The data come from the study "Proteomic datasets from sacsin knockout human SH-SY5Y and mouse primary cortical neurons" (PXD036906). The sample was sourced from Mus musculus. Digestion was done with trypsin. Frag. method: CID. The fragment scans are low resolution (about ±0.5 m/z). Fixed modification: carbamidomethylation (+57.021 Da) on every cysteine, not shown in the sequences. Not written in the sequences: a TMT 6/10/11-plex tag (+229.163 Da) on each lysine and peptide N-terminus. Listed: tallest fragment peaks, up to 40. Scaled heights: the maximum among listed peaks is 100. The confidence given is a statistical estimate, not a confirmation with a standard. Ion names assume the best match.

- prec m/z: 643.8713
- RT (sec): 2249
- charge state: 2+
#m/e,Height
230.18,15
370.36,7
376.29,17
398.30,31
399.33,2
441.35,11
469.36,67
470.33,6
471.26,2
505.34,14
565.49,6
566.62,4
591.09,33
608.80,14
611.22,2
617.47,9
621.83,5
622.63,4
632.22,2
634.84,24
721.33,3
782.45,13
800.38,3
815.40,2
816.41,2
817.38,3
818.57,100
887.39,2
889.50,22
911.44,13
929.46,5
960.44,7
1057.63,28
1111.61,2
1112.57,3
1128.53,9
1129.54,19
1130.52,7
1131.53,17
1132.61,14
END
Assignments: 376.29 -> y1, 505.34 -> y2, 721.33 -> y4, 818.57 -> y5, 889.50 -> y6, 960.44 -> y7, 398.30 -> b2, 469.36 -> b3, 782.45 -> b6, 911.44 -> b7, 800.38 -> y5-H2O, 370.36 -> a2, 441.35 -> a3, 634.84 -> precursor-H2O²⁺, 399.33 -> b2 13C, 470.33 -> b3 13C
Candidate sequences: {"PAAPSEEK": "almost certain"}
Modified residues: only the fixed ones; Chemical formula: C51[13C]8H97N11[15N]2O18; Monoisotopic mass: 1285.7284 Da; Precursor mass error: -0.2 ppm; Share of listed intensity explained: 62%; Backbone bonds with an ion: 6 of 7; Protein's organism: Mus musculus; Neutral mass: 1285.728 Da